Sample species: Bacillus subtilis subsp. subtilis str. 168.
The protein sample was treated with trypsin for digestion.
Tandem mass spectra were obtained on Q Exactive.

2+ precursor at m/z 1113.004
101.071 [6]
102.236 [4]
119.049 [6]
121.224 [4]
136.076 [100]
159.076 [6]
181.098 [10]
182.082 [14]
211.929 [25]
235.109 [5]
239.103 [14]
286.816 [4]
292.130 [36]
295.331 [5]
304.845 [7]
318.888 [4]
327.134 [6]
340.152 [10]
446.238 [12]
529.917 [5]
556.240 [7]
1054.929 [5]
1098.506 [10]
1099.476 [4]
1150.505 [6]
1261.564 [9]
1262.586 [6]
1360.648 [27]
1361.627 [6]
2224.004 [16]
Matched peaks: 101.071 -> immonium Q, 136.076 -> immonium Y, 159.076 -> int TG, 182.082 -> y1, 235.109 -> int YA, 239.103 -> y2, 292.130 -> int YQ, 327.134 -> int YY, 340.152 -> y3, 556.240 -> y5-H2O, 1098.506 -> b8, 1261.564 -> b9, 1360.648 -> b10
Matches:
1. IPHFYYNYYVYQYATGY	fairly high
Chemical formula: C112H137N21O28
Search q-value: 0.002
Organism: Bacillus subtilis
Order taken from the database: I1-Y8, Y11-A14